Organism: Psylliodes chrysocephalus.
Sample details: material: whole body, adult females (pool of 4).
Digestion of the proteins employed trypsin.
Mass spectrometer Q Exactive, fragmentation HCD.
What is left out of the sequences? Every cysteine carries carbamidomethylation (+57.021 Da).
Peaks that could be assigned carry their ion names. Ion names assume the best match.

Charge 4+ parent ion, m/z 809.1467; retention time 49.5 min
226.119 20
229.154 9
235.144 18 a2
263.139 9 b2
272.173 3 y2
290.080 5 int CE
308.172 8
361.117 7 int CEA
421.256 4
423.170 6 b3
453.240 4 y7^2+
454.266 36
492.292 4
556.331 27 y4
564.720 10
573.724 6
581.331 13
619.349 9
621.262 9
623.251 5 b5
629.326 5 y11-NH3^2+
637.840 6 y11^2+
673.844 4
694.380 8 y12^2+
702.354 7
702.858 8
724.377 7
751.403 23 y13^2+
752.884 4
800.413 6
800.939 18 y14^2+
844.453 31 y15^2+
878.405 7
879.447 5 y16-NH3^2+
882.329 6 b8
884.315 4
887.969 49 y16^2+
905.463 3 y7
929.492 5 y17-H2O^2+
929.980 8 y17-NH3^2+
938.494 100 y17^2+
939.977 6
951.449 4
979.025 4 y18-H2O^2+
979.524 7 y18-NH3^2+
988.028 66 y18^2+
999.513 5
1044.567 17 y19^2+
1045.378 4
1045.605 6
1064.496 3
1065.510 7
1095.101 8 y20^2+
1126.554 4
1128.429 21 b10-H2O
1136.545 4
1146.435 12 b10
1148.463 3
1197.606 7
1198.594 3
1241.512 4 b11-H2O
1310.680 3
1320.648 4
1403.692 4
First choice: YVCEASDGYTIVTSSVNLNVGVPHDQRPR (almost certain)
Calculated monoisotopic mass: 3232.5571 Da; Error: +0.2 ppm; Share of listed intensity explained: 67%; Bonds covered: 17 of 28; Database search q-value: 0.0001; Protein: Basement membrane-specific heparan sulfate proteoglycan core protein (PSYICH_LOCUS13547, A0A9P0D2X8)